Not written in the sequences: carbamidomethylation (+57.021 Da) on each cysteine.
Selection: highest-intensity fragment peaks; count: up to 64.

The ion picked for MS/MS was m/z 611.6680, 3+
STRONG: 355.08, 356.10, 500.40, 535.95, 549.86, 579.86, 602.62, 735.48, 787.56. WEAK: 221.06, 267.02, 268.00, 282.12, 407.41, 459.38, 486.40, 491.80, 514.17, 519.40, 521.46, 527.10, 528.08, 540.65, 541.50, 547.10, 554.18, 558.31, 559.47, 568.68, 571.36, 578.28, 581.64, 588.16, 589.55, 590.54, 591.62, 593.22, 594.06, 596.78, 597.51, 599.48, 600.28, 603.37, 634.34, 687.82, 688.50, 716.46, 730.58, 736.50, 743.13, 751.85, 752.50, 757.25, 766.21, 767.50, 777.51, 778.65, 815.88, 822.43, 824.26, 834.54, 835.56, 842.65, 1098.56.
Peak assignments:
521.46: y5
634.34: y6
735.48: y7
834.54: y8
767.50: y14^2+
824.26: y15^2+
588.16: y16^3+
500.40: b9^2+
1098.56: b10
600.28: b11^2+
730.58: b13^2+
766.21: b14^2+
356.10: y4-H2O
282.12: b3-H2O
752.50: b7-H2O
549.86: b10^2+ or y15^3+
736.50: y7 isotope
835.56: y8 isotope
Proposed sequence: ADIKREGNDVTLFAVGK (confidence 0.99)
Calculated mass: 1831.9792 Da | Precursor mass error: +1.6 ppm | Cleavages seen: 9 of 16 | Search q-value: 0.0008 | Protein: Acetoin:2,6-dichlorophenolindophenol oxidoreductase subunit beta (acoB, O34591) | Species: Bacillus subtilis | Order not fixed by the main ion series: K4-D9, V15-K17

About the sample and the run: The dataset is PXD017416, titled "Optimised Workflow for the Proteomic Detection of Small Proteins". Sample species: Bacillus subtilis subsp. subtilis str. 168. The proteins underwent trypsin digestion. Ions fragmented via CID. Expect fragment mass errors of up to 0.5 m/z.